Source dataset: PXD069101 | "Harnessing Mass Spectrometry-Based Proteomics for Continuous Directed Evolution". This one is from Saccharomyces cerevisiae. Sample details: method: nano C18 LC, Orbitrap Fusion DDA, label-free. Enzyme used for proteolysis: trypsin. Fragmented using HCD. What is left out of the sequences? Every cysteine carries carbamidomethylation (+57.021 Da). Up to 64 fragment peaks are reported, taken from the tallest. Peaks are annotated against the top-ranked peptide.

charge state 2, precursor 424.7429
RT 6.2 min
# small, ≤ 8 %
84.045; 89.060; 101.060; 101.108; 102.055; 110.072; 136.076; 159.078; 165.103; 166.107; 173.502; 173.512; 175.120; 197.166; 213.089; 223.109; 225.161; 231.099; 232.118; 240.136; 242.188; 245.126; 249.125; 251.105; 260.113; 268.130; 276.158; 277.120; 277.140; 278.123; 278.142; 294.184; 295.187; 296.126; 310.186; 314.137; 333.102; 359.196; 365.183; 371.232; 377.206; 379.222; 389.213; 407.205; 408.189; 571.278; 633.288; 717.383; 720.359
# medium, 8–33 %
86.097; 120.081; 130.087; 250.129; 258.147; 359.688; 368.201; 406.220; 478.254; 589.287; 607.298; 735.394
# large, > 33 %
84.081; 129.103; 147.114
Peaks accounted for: 147.114 is y1, 276.158 is y2, 377.206 is y3, 478.254 is y4, 607.298 is y5, 735.394 is y6, 368.201 is y6^2, 242.188 is b2, 371.232 is b3, 129.103 is y1-H2O, 130.087 is y1-NH3, 258.147 is y2-H2O, 359.196 is y3-H2O, 589.287 is y5-H2O, 717.383 is y6-H2O, 359.688 is y6-NH3^2, 225.161 is b2-NH3, 213.089 is int(ET-H2O), 231.099 is int(ET), 84.045 is immonium E-H2O, 84.081 is immonium K-NH3, 86.097 is immonium L/I, 101.108 is immonium K, 102.055 is immonium E
Assignment: LKETTEK
Conf.: very strong
Competing matches: none found
PTMs: none
Calculated mass: 847.4651 Da
Precursor mass error: +7.2 ppm
Protein: Tropomyosin-1 (TPM1, P17536)
Location: 140-146
Observed mass: 847.471 Da